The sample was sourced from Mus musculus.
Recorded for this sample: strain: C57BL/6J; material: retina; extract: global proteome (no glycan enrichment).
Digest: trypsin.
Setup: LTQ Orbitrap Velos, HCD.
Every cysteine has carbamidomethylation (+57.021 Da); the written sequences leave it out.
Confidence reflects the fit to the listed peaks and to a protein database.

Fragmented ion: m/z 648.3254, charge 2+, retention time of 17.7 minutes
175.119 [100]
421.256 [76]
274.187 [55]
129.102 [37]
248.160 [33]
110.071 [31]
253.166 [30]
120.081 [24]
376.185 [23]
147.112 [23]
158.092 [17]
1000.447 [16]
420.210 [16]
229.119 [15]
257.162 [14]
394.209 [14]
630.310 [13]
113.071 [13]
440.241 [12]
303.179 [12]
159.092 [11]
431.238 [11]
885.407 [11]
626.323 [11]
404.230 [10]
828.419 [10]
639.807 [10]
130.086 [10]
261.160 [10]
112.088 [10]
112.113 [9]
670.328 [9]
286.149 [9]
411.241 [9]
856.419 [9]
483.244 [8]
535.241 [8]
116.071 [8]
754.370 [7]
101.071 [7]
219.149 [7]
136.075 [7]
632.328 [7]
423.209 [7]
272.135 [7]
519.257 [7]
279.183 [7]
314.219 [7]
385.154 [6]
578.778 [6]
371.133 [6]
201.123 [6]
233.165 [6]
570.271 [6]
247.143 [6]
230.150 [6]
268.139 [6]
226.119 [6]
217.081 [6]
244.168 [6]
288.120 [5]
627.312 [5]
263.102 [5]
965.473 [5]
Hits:
#1 (+26.02)-IRDMQWHQR (80%)
Interpreted peaks:
175.119 [100] <y(1)>
421.256 [76] <?>
274.187 [55] <?>
129.102 [37] <?>
248.160 [33] <?>
110.071 [31] <imm H>
253.166 [30] <?>
120.081 [24] <?>
376.185 [23] <?>
147.112 [23] <?>
158.092 [17] <y(1)-NH3>
1000.447 [16] <y(7)>
420.210 [16] <?>
229.119 [15] <?>
257.162 [14] <?>
394.209 [14] <b(3)-NH3>
630.310 [13] <?>
113.071 [13] <?>
440.241 [12] <y(3)>
303.179 [12] <y(2)>
159.092 [11] <imm W>
431.238 [11] <?>
885.407 [11] <y(6)>
626.323 [11] <y(4)>
404.230 [10] <?>
828.419 [10] <a(6)>
639.807 [10] <precursor-NH3++>
130.086 [10] <?>
261.160 [10] <?>
112.088 [10] <imm R-NH3>
112.113 [9] <a(1)>
670.328 [9] <b(5)>
286.149 [9] <y(2)-NH3>
411.241 [9] <b(3)>
856.419 [9] <b(6)>
483.244 [8] <?>
535.241 [8] <?>
116.071 [8] <?>
754.370 [7] <y(5)>
101.071 [7] <imm Q>
219.149 [7] <?>
136.075 [7] <?>
632.328 [7] <?>
423.209 [7] <y(3)-NH3>
272.135 [7] <?>
519.257 [7] <?>
279.183 [7] <b(2)-NH3>
314.219 [7] <?>
385.154 [6] <?>
578.778 [6] <y(8)++>
371.133 [6] <?>
201.123 [6] <?>
233.165 [6] <?>
570.271 [6] <y(8)-NH3++>
247.143 [6] <?>
230.150 [6] <?>
268.139 [6] <?>
226.119 [6] <?>
217.081 [6] <?>
244.168 [6] <?>
288.120 [5] <?>
627.312 [5] <?>
263.102 [5] <?>
965.473 [5] <?>